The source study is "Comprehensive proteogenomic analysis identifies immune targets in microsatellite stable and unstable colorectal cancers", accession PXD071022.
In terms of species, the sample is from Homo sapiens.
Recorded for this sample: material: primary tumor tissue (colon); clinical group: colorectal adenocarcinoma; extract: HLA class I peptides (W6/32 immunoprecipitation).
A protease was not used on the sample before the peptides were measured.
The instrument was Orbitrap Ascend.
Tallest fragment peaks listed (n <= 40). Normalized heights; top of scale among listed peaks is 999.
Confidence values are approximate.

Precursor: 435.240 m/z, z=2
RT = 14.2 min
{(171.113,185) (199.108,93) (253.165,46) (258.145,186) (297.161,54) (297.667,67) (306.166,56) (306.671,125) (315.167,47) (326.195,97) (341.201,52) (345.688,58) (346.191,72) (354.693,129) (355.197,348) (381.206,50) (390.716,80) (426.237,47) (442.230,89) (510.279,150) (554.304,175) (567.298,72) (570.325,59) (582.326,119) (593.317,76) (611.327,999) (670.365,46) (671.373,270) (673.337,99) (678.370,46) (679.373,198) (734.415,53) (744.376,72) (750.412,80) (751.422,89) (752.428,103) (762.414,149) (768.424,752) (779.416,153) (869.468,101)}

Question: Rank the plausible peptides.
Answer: TPTKSPPAA, probability 0.99

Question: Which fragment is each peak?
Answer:
* 171.113 = a2
* 199.108 = b2
* 258.145 = y3
* 297.667 = b6-H2O(2+)
* 306.671 = b6(2+)
* 346.191 = b7-H2O(2+)
* 355.197 = y4
* 390.716 = b8(2+)
* 426.237 = prec-H2O(2+)
* 442.230 = y5
* 570.325 = y6
* 671.373 = y7
* 750.412 = y8-H2O
* 762.414 = b8-H2O
* 768.424 = y8
* 869.468 = prec

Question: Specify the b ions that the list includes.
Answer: b2, b6 and b8.